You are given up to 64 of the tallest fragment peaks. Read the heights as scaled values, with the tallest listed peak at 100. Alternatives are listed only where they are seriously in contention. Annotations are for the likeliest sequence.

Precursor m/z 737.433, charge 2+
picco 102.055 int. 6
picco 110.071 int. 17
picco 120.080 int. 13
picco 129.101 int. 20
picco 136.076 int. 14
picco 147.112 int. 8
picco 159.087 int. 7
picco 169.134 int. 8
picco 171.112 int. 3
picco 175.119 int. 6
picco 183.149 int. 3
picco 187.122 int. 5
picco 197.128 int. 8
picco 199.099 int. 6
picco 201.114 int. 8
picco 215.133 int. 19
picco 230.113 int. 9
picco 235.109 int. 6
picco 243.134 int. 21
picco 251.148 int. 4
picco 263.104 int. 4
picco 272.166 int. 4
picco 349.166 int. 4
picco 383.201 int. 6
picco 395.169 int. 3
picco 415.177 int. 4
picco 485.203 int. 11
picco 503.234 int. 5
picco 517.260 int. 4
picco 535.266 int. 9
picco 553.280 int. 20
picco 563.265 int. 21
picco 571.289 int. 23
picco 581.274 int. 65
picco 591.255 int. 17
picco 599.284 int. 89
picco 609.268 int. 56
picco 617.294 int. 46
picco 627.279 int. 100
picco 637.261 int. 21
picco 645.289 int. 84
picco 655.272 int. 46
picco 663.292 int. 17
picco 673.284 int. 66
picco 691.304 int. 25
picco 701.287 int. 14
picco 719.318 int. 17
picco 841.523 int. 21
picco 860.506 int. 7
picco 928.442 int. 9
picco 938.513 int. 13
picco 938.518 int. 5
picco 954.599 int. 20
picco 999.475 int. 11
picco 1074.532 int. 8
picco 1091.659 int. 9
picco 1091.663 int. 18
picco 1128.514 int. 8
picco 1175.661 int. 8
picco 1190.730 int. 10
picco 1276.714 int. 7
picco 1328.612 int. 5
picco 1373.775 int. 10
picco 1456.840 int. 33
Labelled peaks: 175.119 -> y1 +R; 841.523 -> y7; 954.599 -> y8 +L; 1091.659 -> y9 +H; 1190.730 -> y10 +V; 383.201 -> b3 +WPV; 102.055 -> immonium E; 110.071 -> immonium H
Call: WPVHLIETLLPR [45%]; or WPVHLLETLLPR [45%]
Precursor neutral mass: 1472.851 Da

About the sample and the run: The protein sample was treated with trypsin for digestion.